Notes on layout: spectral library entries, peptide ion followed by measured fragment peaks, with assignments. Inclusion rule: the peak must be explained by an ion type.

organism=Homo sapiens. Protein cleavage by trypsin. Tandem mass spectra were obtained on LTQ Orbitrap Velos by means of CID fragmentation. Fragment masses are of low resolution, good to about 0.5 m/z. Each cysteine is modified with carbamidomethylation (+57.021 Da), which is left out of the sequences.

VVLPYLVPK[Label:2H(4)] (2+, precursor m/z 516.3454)
171.1;14.6 (a2+),
199.1;26.8 (b2+),
248.3;5.4 (y2+),
312.3;15.8 (b3+),
360.9;16.6 (y6++),
417.4;100.0 (y7++),
623.4;4.0 (y5+),
685.5;2.6 (b6+),
720.5;89.0 (y6+),
721.5;43.8 (y6+ iso1),
784.5;7.4 (b7+),
785.5;3.1 (b7+ iso1),
833.6;58.0 (y7+),
834.6;29.6 (y7+ iso1),
932.7;3.6 (y8+)
Estimated probability: 99%

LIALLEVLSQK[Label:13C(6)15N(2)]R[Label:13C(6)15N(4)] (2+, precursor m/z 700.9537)
298.2;26.0 (b3+),
383.3;9.8 (a4+),
411.3;12.0 (b4+),
536.3;64.2 (y4+),
552.4;14.9 (y9++),
587.9;53.7 (y10++),
644.3;11.6 (y11++),
649.4;58.3 (y5+),
650.4;9.7 (y5+ iso1),
748.5;62.0 (y6+),
749.5;13.1 (y6+ iso1),
752.5;14.5 (b7+),
877.5;100.0 (y7+),
878.5;20.6 (y7+ iso1),
990.6;51.9 (y8+),
991.5;17.0 (y8+ iso1),
1103.7;16.6 (y9+),
1174.7;27.2 (y10+),
1175.7;12.8 (y10+ iso1)
Estimated probability: 99%

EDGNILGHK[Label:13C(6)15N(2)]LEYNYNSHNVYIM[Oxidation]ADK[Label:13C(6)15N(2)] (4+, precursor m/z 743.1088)
642.3;56.0 (b6+),
712.2;51.9 (y17+++),
764.5;38.6 (y6+),
863.3;50.6 (y7+),
878.6;44.4 (y14++),
885.4;100.0 (b15++),
942.8;48.6 (y15++),
972.4;34.7 (b9+),
977.5;56.6 (y8+),
999.6;68.8 (y16++)
Estimated probability: 99%

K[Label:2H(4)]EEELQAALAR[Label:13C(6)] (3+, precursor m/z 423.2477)
252.2;22.3 (y2+),
254.2;9.3 (y5++),
317.3;9.5 (b5++),
365.3;49.1 (y3+),
381.3;33.4 (b6++),
436.3;41.4 (y4+),
437.3;7.9 (y4+ iso1),
507.3;100.0 (y5+),
508.4;19.9 (y5+ iso1),
520.2;31.3 (b4+),
633.3;38.2 (b5+),
634.3;10.0 (b5+ iso1),
761.4;12.5 (b6+)
Estimated probability: 99%